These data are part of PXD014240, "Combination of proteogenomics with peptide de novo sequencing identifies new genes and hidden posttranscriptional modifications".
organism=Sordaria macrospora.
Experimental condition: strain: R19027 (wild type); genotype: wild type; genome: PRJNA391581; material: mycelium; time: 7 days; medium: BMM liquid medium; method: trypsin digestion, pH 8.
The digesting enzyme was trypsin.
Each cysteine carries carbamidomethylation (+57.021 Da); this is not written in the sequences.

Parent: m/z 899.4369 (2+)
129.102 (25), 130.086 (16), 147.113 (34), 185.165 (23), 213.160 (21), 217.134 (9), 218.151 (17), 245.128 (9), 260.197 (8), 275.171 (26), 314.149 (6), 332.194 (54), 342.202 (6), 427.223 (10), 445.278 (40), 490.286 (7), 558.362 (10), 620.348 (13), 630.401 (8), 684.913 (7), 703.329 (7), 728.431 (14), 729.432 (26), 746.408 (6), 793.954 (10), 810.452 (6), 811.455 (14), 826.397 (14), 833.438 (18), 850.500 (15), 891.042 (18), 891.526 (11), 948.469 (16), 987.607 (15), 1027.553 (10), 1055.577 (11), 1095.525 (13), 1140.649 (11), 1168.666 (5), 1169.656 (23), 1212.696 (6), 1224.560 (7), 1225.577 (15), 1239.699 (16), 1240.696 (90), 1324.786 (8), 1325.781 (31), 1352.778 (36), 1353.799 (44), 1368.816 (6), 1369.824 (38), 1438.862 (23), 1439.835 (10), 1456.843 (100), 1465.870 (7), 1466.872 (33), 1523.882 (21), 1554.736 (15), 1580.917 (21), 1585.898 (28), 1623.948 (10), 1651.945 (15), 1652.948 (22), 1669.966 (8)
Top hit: FPSLEEFDSGAQTEIK - fairly high, 90%
Elemental formula: C80H120N18O29
Taxon: Sordaria macrospora
Measured neutral mass: 1796.859 Da
Order not fixed by the main ion series: F1-P2, S3-E5, G10-Q12, T13-E14
Interpreted peaks: y1-H2O = 129.102, y1-NH3 = 130.086, y1 = 147.113, a2 = 217.134, b2 = 245.128, y2 = 260.197, b3-H2O = 314.149, y4 = 490.286, b6 = 703.329, y7 = 746.408, y8 = 833.438, y9 = 948.469, y10 = 1095.525, y11 = 1224.560
Apparently also in the isolation window: VLESPQRPFLAILGGAK [z=2] - b2 = 213.160, y2 = 218.151, y3 = 275.171, y4 = 332.194, b3 = 342.202, y5 = 445.278, y6 = 558.362, b7 = 810.452